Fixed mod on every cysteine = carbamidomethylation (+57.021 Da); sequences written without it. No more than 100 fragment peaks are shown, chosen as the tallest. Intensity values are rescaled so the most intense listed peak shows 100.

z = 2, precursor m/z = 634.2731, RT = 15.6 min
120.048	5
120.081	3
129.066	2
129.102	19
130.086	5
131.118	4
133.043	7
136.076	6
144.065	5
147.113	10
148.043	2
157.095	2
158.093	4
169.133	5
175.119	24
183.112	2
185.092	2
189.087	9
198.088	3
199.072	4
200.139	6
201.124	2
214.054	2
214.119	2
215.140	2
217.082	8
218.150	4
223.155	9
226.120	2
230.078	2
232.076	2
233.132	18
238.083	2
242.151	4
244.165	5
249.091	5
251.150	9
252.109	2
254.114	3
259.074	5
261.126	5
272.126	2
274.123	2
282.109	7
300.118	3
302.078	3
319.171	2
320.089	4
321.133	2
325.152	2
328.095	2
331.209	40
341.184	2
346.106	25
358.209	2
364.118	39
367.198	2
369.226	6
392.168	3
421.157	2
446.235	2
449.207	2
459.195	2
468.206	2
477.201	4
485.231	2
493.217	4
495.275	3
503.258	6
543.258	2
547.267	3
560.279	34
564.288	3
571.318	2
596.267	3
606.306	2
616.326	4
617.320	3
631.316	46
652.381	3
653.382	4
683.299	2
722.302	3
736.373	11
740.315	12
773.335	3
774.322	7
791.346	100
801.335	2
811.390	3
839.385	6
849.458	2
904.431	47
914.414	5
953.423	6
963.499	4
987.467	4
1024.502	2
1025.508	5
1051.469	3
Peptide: DTM(ox)ICAGGDGVR (almost certain)
Mods: oxidation on M3
Chemical formula: C48H82N16O20S2
Theoretical neutral mass: 1266.5333 Da
Share of listed intensity explained: 63%
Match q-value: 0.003
Source protein: pancreatic elastase (CELA1, A0A1D5PGJ4)
Residues: 196-207
Organism: Gallus gallus
Neutral mass: 1266.532 Da
Residues whose order the peaks leave open: D1-T2, G10-V11
Fragment ions:
internal AG	129.066
immonium C(cam)	133.043
y1-NH3	158.093
y1	175.119
a2	189.087
b2-H2O	199.072
b2	217.082
internal GGD	230.078
internal CA	232.076
internal M(ox)I-CO	233.132
internal TM(ox)	249.091
internal M(ox)I	261.126
y6-NH3++	272.126
internal IC	274.123
b3-CH4SO	300.118
y3	331.209
b3-H2O	346.106
b3	364.118
internal M(ox)IC	421.157
y4	446.235
a4	449.207
b4-H2O	459.195
b4	477.201
y5	503.258
y6-NH3	543.258
y6	560.279
y7	631.316
y8-H2O	773.335
y8-NH3	774.322
y8	791.346
y9	904.431
y10-CH4SO	987.467
y10	1051.469

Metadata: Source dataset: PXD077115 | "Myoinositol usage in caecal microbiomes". Biological source: Gallus gallus. Recorded for this sample: material: enrichment culture cell pellet from caecal digesta; treatment: 13C-labelled myo-inositol, 1 mM; dose: 1 mM; time: 8 hour incubation; medium: anaerobic minimal medium, 39 °C. The peptides result from digestion with trypsin. Spectra from Q Exactive HF, fragmentation method HCD.